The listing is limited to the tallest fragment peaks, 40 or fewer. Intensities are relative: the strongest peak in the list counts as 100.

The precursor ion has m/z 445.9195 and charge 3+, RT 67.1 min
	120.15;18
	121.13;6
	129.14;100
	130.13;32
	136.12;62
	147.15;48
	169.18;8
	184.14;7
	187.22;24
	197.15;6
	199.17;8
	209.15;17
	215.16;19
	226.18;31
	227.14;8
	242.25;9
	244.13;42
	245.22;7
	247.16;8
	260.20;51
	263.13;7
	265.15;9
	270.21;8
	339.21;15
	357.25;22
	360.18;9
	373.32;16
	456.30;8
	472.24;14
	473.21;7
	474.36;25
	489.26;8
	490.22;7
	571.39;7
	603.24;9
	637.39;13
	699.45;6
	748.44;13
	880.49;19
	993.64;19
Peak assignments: 147.15 (y1 +K), 260.20 (y2 +L), 373.32 (y3 +I), 474.36 (y4 +T), 637.39 (y5 +Y), 880.49 (y7 +DQ), 993.64 (y8 +L), 215.16 (b2 +VD), 456.30 (b4 +KL), 571.39 (b5 +D), 699.45 (b6 +Q), 129.14 (y1-H2O), 242.25 (y2-H2O), 748.44 (y6-NH3), 197.15 (b2-H2O), 187.22 (y3 2+ or a2), 136.12 (imm(Y))
Peptide call: VDKLDQYTILK
Certainty: 0.99
Close rivals: none found
Molecular formula: C61H102N14O19 | Calculated monoisotopic mass: 1334.7446 Da | Explained intensity: 59% | Backbone bonds with an ion: 9 of 10 | From protein: Large ribosomal subunit protein uL23 N-terminal domain-containing protein (AB1Y20_023736, A0AB34JH39) | Location: 57-67 | Precursor neutral mass: 1334.737 Da | Order taken from the database: V1-D2

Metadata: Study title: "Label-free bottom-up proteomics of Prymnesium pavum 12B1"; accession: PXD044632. The sample originates from Prymnesium parvum. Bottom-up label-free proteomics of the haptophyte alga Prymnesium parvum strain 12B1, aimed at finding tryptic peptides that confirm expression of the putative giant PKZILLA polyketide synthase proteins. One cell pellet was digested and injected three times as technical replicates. Sample details: strain: 12B1; material: lyophilized cell pellet; extract: tryptic peptides (urea/SDS lysate). Cleaved with trypsin. Instrument used: Orbitrap Fusion. Fragmentation used: HCD. Expect fragment mass errors of up to 0.5 m/z.